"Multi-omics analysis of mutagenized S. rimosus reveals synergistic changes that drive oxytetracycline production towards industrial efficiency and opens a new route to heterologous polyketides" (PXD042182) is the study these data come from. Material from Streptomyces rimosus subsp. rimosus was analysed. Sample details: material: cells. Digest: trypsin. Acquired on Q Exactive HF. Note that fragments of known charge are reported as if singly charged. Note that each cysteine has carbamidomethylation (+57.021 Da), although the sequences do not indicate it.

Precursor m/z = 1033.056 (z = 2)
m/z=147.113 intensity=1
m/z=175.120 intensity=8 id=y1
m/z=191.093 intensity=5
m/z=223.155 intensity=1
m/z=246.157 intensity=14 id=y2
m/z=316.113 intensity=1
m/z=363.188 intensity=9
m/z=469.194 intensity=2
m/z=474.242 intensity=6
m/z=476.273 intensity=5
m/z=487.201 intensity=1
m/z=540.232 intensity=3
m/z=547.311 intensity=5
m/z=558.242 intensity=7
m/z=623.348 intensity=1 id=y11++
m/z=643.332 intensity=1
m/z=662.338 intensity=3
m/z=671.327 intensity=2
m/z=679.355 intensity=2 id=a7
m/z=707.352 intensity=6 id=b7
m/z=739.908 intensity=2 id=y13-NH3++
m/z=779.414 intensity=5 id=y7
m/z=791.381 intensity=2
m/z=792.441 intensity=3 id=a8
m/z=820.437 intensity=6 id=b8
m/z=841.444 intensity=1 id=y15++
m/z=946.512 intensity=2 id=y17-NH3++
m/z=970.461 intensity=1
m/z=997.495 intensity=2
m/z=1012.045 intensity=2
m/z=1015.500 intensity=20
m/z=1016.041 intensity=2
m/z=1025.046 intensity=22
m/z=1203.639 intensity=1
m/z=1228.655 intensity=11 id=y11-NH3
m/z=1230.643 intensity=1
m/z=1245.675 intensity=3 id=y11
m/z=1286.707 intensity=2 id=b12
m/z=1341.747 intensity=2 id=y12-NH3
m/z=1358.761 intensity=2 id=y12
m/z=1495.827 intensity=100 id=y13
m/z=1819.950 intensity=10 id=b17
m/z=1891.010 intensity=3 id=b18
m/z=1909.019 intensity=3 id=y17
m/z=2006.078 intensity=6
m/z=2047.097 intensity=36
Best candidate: VGINADHLPVNRPHAVEAR (0.90)
Modifications: none
Elemental formula: C89H145N31O26
Calculated monoisotopic mass: 2064.0977 Da
Share of listed intensity explained: 56%
From protein: Catalase (bca2, A0ABY3YYN6)
Protein positions: 355-373